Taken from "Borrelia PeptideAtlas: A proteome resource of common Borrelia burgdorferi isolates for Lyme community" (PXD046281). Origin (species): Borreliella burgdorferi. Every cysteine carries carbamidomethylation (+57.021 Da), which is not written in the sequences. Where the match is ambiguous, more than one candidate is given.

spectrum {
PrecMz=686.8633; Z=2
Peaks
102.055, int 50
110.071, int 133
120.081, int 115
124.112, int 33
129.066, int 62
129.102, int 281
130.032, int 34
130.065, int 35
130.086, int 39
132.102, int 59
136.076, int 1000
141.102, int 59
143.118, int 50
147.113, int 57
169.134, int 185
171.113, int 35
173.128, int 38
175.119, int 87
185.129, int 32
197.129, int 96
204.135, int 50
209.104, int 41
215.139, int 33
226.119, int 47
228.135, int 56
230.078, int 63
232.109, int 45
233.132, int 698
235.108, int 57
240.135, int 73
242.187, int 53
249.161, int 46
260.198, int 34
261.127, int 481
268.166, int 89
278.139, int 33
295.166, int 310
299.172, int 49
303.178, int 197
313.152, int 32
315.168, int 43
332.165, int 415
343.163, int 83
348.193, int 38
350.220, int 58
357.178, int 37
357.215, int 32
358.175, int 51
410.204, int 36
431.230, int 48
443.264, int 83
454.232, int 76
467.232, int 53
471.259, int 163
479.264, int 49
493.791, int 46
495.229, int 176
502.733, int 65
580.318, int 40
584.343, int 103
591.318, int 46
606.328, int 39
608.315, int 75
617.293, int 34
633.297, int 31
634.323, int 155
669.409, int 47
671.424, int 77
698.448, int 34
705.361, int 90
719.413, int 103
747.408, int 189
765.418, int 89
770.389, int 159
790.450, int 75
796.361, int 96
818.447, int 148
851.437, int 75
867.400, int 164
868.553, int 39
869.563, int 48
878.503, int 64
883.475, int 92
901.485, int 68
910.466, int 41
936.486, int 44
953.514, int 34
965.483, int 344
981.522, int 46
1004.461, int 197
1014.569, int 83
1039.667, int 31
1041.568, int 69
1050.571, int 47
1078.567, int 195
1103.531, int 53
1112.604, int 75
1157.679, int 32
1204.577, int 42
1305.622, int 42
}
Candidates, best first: {"M[Oxidation]LAYIKDNIYL": "99%"}
Modified residues: oxidation on M1
Molecular formula: C64H101N13O18S
Calculated mass: 1371.7108 Da
Matched intensity: 54%
Observed mass: 1371.712 Da
Interpreted peaks:
m/z 136.076: immonium Y
m/z 233.132: a_2
m/z 261.127: b_2
m/z 332.165: b_3
m/z 965.483: b_8
m/z 295.166: y_2
m/z 1078.567: b_9
m/z 747.408: y_6-H2O
m/z 495.229: b_4
m/z 471.259: int. IKDN
m/z 197.129: b_2-CH4SO
m/z 268.166: b_3-CH4SO
m/z 765.418: y_6
m/z 1014.569: b_9-CH4SO
m/z 343.163: int. DNI
m/z 1112.604: y_9
m/z 851.437: b_7
m/z 608.315: b_5
m/z 1041.568: y_8
m/z 901.485: b_8-CH4SO
m/z 878.503: y_7
m/z 230.078: int. DN
m/z 132.102: y_1
m/z 235.108: int. AY
m/z 228.135: int. NI
m/z 242.187: int. IK
m/z 467.232: a_4
m/z 358.175: int. KDN
m/z 431.230: b_4-CH4SO
m/z 1050.571: a_9
m/z 580.318: a_5
m/z 348.193: int. LAY
m/z 357.215: int. IKD
m/z 185.129: int. LA